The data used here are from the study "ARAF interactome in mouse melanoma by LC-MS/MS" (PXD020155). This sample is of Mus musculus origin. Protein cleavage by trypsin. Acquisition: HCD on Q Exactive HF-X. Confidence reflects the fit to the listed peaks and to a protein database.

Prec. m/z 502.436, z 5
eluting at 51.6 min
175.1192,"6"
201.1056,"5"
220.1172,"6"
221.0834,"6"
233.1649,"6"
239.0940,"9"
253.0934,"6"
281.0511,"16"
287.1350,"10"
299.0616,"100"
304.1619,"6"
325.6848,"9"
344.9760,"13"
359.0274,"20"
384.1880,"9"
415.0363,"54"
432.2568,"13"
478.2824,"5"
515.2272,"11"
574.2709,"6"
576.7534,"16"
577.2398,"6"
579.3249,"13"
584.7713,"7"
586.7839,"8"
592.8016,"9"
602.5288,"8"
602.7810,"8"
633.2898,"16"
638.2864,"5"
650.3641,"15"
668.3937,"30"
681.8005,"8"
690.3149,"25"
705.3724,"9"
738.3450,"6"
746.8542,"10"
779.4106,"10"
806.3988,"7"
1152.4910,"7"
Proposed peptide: TADHQYM[+15.9949]EGFKYELEAFKER
Estimated confidence: 0.90
Not ruled out: none
Elemental formula: C112H162N28O36S
Theoretical neutral mass: 2507.1427 Da
Intensity explained: 17%
Bonds covered: 7 of 19
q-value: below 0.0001
Protein: Hsp90 co-chaperone Cdc37 (Cdc37, Q61081)
Protein positions: 244-263
Order not shown by the fragments: T1-K11, Y12-L14
Identified fragments: 175.1192 -> y1, 287.1350 -> y2-NH3, 304.1619 -> y2, 325.6848 -> y5^2, 432.2568 -> y3, 579.3249 -> y4, 592.8016 -> y9^2, 650.3641 -> y5, 779.4106 -> y6